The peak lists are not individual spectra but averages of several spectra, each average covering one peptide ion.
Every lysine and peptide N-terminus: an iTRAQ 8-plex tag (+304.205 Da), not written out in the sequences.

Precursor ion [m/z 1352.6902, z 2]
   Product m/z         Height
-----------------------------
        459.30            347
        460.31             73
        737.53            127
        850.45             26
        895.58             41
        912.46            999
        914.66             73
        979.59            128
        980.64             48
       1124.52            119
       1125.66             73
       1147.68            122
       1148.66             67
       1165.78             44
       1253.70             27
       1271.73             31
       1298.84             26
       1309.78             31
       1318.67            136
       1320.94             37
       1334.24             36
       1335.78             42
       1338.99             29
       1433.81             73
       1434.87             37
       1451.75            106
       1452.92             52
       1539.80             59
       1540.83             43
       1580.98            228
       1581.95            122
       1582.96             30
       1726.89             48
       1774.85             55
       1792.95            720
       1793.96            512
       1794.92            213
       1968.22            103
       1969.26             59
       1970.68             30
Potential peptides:
1. LGFDLESVASQEPDPALGN[Deamidated]GGLGR (prob. 90%)
Chemical formula: C110[13C]7H186N31[15N]O41 | Monoisotopic mass: 2703.3658 Da | Matched intensity: 85% | Backbone bonds with an ion: 8 of 23 | Order not shown by the fragments: L1-D4, S7-V8, A9-Q11, P13-D14, P15-N19, G20-R24
Matched peaks: {"459.30": "y5", "460.31": "y5 iso1", "737.53": "b4", "850.45": "b5", "895.58": "y10-17", "912.46": "y10", "979.59": "b6", "980.64": "b6 iso1", "1124.52": "y12", "1125.66": "y12 iso1", "1147.68": "b8-18", "1148.66": "b8-18 iso1", "1165.78": "b8", "1253.70": "y13", "1433.81": "b11-18", "1451.75": "b11", "1452.92": "b11 iso1", "1539.80": "y16", "1540.83": "y16 iso1", "1580.98": "b12", "1581.95": "b12 iso1", "1774.85": "b14-18", "1792.95": "b14", "1793.96": "b14 iso1", "1968.22": "y20", "1969.26": "y20 iso1"}

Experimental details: Organism(s): Arabidopsis thaliana. MS/MS fragmentation: CID. The fragment scans are low resolution (about ±0.5 m/z).